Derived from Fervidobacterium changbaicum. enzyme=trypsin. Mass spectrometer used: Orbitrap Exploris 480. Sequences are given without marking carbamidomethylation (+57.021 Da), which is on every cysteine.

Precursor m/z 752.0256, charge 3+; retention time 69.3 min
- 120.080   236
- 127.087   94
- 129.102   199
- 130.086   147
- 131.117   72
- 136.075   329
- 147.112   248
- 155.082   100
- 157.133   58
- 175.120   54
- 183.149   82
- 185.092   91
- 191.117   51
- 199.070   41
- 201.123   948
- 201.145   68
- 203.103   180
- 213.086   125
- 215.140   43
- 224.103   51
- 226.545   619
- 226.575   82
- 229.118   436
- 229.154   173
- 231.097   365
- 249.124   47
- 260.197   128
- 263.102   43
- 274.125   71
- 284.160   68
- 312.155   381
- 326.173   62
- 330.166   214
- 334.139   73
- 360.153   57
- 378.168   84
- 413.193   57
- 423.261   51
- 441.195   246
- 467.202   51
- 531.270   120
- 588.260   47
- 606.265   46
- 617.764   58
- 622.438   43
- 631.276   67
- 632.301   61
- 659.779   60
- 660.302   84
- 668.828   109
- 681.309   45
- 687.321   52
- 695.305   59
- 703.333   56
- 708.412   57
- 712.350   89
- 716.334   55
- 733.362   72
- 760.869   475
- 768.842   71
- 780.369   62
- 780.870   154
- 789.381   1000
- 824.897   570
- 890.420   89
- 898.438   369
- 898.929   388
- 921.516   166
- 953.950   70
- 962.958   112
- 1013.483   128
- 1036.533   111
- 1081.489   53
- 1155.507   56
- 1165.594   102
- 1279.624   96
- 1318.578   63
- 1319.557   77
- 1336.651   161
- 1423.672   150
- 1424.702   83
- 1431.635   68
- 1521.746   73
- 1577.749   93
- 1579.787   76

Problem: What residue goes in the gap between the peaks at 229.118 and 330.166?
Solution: The gap equals 101.048 and corresponds to threonine (T), which has a residue mass of 101.048.

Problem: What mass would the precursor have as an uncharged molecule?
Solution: 2253.055 Da, obtained as 3 × (m/z − 1.00728).

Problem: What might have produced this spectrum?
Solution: DLTEFAGPSGNEDNVREYIK, high

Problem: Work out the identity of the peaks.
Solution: 120.080 -> immonium F; 127.087 -> int. GP-CO; 129.102 -> y1-H2O; 130.086 -> y1-NH3; 136.075 -> immonium Y; 147.112 -> y1; 155.082 -> int. GP; 185.092 -> int. PS; 201.123 -> a2; 203.103 -> int. TE-CO; 213.086 -> int. TE-H2O; 215.140 -> int. LT; 229.118 -> b2; 231.097 -> int. TE; 260.197 -> y2; 312.155 -> b3-H2O; 330.166 -> b3; 360.153 -> int. TEF-H2O; 378.168 -> int. TEF; 423.261 -> y3; 441.195 -> b4-H2O; 588.260 -> b5-H2O; 606.265 -> b5; 668.828 -> y11 2+; 703.333 -> y12-H2O 2+; 708.412 -> y5; 712.350 -> y12 2+; 716.334 -> b7-H2O; 760.869 -> y13 2+; 780.369 -> y14-H2O 2+; 780.870 -> y14-NH3 2+; 789.381 -> y14 2+; 824.897 -> y15 2+; 898.438 -> y16 2+; 921.516 -> y7; 953.950 -> y17-H2O 2+; 962.958 -> y17 2+; 1013.483 -> y18 2+; 1036.533 -> y8; 1165.594 -> y9; 1279.624 -> y10; 1336.651 -> y11; 1423.672 -> y12; 1577.749 -> y14

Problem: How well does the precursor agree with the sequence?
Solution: That is an error of 0.0 ppm, since the calculated m/z is 752.0256.